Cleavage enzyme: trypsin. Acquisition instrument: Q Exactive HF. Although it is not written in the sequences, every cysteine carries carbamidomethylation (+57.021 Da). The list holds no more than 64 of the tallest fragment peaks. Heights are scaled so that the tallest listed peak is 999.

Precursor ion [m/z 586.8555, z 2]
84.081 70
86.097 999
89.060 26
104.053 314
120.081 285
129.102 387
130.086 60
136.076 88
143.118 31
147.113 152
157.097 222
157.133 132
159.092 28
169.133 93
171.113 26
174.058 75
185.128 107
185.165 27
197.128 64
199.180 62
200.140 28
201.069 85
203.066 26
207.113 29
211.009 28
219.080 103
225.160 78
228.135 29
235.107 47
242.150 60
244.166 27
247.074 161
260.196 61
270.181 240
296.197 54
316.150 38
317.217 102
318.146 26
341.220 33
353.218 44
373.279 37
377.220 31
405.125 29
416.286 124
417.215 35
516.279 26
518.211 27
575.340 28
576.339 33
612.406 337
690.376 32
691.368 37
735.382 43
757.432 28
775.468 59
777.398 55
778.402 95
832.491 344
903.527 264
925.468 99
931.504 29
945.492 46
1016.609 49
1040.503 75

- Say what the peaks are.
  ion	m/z
y(1) +K	147.113
y(2) +L	260.196
y(3) +G	317.217
y(4) +V	416.286
y(6) +PV	612.406
y(7) +Y	775.468
y(8) +G	832.491
y(9) +A	903.527
y(10) +L	1016.609
b(2) +GV	157.097
b(3) +L	270.181
b(4) +A	341.220
y(1)-NH3	130.086
a(2)	129.102
internal GL-CO	143.118
internal LA-CO	157.133
internal PV-CO	169.133
internal GL	171.113
internal LA	185.128
internal PV	197.128
internal LAG	242.150
internal PVV	296.197
internal GYP	318.146
internal PVVG	353.218
internal GYPV	417.215
imm(K-NH3)	84.081
imm(L/I)	86.097
imm(Y)	136.076

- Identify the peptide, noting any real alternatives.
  {"GVLAGYPVVGLK": "very strong"}

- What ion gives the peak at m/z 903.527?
  The peak at m/z 903.527 is y(9): the last 9 residues (AGYPVVGLK), charge 1+.